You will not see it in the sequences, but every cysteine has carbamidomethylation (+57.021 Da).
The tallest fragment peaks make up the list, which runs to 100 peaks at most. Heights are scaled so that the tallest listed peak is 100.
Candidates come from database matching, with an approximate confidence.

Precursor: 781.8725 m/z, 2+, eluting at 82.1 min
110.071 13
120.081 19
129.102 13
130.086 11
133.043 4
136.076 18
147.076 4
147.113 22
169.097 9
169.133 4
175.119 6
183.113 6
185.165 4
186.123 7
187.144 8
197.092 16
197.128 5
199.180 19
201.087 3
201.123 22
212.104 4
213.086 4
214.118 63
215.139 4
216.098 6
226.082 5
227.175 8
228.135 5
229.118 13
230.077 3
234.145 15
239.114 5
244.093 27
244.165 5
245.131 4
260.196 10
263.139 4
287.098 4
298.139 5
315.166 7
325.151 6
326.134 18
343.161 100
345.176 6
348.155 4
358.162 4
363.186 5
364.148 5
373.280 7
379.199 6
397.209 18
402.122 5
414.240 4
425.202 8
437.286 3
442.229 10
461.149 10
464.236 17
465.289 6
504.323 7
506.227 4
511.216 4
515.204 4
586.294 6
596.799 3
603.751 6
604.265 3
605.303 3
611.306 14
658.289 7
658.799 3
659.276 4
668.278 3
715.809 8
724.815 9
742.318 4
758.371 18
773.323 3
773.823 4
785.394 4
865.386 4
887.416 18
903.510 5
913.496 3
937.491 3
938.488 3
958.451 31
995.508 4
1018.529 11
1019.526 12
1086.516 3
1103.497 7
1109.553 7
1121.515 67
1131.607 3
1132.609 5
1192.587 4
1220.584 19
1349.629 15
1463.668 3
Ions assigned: 147.113 is y(1) +K; 234.145 is y(2) +S; 363.186 is y(3) +E; 464.236 is y(4) +T; 611.306 is y(5) +F; 758.371 is y(6) +F; 887.416 is y(7) +E; 958.451 is y(8) +A; 1121.515 is y(9) +Y; 1220.584 is y(10) +V; 1349.629 is y(11) +E; 1463.668 is y(12) +N; 214.118 is b(2) +VN; 343.161 is b(3) +E; 442.229 is b(4) +V; 129.102 is y(1)-18; 130.086 is y(1)-17; 345.176 is y(3)-18; 1103.497 is y(9)-18; 197.092 is b(2)-17; 325.151 is b(3)-18; 326.134 is b(3)-17; 425.202 is b(4)-17; 186.123 is a(2); 315.166 is a(3); 201.087 is internal AE; 201.123 is internal EV-28; 216.098 is internal NE-28; 226.082 is internal NE-18; 229.118 is internal EV; 244.093 is internal NE; 263.139 is internal VY; 348.155 is internal AEF; 364.148 is internal YAE; 506.227 is internal NEVY; 511.216 is internal YAEF; 120.081 is imm(F); 136.076 is imm(Y)
First choice: VNEVYAEFFTESK (0.99)
PTMs: none; Molecular formula: C72H103N15O24; Theoretical neutral mass: 1561.7300 Da; Bonds covered: 12 of 12; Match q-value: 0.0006; Protein: Translation initiation inhibitor (GL50803_00480, A8BH09); Location: 83-95; Species: Giardia intestinalis; Neutral mass: 1561.730 Da

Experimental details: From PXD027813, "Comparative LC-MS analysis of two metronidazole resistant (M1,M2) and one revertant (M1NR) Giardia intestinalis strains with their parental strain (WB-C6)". The specimen is from Giardia lamblia ATCC 50803. The sample: material: trophozoite cells; medium: TYI-S-33; strain: WB-C6; genotype: parental, metronidazole sensitive. Proteolysis: trypsin. Spectra were recorded on Q Exactive Plus using HCD fragmentation.